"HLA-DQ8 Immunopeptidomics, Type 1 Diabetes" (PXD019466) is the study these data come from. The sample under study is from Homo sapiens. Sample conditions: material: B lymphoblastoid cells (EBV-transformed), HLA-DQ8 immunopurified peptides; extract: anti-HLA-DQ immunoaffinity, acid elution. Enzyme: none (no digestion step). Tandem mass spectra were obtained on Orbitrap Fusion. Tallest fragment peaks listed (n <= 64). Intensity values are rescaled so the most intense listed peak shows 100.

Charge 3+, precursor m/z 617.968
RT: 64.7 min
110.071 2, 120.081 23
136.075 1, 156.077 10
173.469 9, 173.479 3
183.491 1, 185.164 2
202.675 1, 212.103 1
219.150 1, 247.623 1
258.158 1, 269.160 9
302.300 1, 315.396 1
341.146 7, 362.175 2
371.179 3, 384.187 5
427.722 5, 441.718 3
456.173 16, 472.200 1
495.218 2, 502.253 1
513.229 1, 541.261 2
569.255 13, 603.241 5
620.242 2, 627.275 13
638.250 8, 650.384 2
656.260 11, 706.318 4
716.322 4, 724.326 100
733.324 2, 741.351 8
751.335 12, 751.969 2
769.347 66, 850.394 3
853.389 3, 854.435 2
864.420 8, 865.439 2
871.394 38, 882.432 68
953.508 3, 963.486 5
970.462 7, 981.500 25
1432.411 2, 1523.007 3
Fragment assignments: {"y1": 156.077, "y2": 269.160, "y3": 384.187, "y4": 513.229, "y5": 627.275, "y6": 724.326, "y7": 871.394, "y8": 970.462, "b7": 656.260, "b8": 769.347, "b9": 882.432, "b9(2+)": 441.718, "b10": 981.500, "y4-18": 495.218, "y6-18": 706.318, "y7-18": 853.389, "b7-18": 638.250, "b8-18": 751.335, "b9-18": 864.420, "b10-18": 963.486, "a8": 741.351, "a9": 854.435, "a10": 953.508, "int PN": 212.103, "int PNE": 341.146, "int PNED": 456.173, "int NEDL": 472.200, "int PNEDL": 569.255, "H immonium": 110.071, "F immonium": 120.081}
Plausible peptides:
#1 TDHGSTGILVFPNEDLH | secure
Molecular formula: C81H122N22O28 | Calculated monoisotopic mass: 1850.8799 Da | Explained intensity: 88% | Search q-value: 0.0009 | Observed mass: 1850.882 Da | Stretches of unproven order: T1-G7